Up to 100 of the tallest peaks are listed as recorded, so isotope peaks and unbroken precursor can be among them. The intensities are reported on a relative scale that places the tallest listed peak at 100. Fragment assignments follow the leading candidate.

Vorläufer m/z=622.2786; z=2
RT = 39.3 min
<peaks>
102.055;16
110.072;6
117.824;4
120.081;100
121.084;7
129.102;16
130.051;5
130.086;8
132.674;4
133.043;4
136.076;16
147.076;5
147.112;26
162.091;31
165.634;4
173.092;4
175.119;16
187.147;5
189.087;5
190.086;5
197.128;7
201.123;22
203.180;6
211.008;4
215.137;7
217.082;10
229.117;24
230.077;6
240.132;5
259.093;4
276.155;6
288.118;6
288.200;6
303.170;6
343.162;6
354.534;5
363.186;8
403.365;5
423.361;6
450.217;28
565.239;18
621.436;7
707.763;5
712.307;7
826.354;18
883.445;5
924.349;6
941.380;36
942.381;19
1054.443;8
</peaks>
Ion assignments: 147.11 [y(1) +K], 276.16 [y(2) +E], 363.19 [y(3) +S], 450.22 [y(4) +S], 565.24 [y(5) +D], 712.31 [y(6) +F], 826.35 [y(7) +N], 941.38 [y(8) +D], 190.09 [b(1) +(ac)-F], 303.17 [b(2) +L], 129.10 [y(1)-H2O], 130.09 [y(1)-NH3], 924.35 [y(8)-NH3], 162.09 [a(1)], 189.09 [internal SE-CO], 201.12 [internal LD-CO], 217.08 [internal SE], 229.12 [internal LD], 230.08 [internal DN], 343.16 [internal LDN], 102.06 [imm E], 120.08 [imm F], 121.08 [imm F isotope], 942.38 [y(8) isotope]
Call: (ac)-FLDNFDSSEK [99%]
Molecular formula: C55H78N12O21 | Calculated monoisotopic mass: 1242.5404 Da | Share of listed intensity explained: 73% | Cleavages seen: 9 of 9 | Protein's organism: Homo sapiens | Neutral mass: 1242.543 Da

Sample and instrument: Taxonomy: Homo sapiens. Experimental condition: run type: fraction series; material: post-mortem brain tissue; clinical group: dementia; fraction: ERLIC fraction 17. The enzyme used for digestion was trypsin. The experiment used HCD for fragmentation.